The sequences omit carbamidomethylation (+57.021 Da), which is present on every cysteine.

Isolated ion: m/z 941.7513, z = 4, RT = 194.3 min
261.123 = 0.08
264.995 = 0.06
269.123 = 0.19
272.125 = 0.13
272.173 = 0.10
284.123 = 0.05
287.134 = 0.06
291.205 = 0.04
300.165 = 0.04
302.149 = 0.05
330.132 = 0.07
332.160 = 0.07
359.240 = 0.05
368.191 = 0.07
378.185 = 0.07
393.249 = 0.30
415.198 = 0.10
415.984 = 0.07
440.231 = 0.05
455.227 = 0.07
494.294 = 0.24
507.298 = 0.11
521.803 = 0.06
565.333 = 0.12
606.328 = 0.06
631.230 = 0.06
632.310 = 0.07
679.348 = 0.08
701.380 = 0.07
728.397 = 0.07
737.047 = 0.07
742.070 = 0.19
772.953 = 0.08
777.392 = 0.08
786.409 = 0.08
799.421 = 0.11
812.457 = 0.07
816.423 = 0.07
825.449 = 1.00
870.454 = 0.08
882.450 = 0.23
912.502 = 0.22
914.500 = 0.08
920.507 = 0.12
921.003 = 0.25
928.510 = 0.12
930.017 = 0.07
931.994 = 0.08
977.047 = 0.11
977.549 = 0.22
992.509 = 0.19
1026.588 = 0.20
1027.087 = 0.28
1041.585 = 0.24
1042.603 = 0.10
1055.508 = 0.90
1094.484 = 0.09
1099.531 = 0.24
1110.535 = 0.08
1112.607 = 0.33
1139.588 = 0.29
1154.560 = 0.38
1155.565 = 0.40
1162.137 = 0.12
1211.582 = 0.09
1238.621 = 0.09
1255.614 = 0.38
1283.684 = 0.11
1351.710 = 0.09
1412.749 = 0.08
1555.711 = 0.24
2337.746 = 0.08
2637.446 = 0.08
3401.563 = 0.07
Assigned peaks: int PY = 261.123 | int GQT-H2O = 269.123 | int VGD = 272.125 | int GQT = 287.134 | int PYA = 332.160 | y3 = 393.249 | y4 = 494.294 | y5 = 565.333 | int PYATFV = 679.348 | b6 = 701.380 | y6 = 728.397 | b20³⁺ = 742.070 | y7 = 825.449 | b16²⁺ = 920.507 | b16²⁺ iso1 = 921.003 | b8 = 928.510 | b17²⁺ = 977.047 | b17²⁺ iso1 = 977.549 | b18²⁺ = 1026.588 | b18²⁺ iso1 = 1027.087 | b9 = 1041.585 | y9 = 1055.508 | b20²⁺ = 1112.607 | y10 = 1154.560 | y10 iso1 = 1155.565 | b21²⁺ = 1162.137 | y11 = 1255.614 | b12 = 1412.749
Candidates:
* LSEDKKNIILEEGKEILVGDVGQTVDDPYATFVK isolated at M+1 (confidence 90%)
Formula: C168H272N40O57 | Intensity explained: 61% | Backbone bonds with an ion: 17 of 33 | Protein's organism: Homo sapiens | Measured neutral mass: 3762.976 Da (M+1 peak)

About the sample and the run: Sample origin: Homo sapiens. Sample conditions: material: colon mucosa biopsy; clinical group: rheumatoid arthritis, gastrointestinal healthy; method: label-free LC-MS/MS, Q Exactive Plus, positive DDA. Fragmentation = HCD.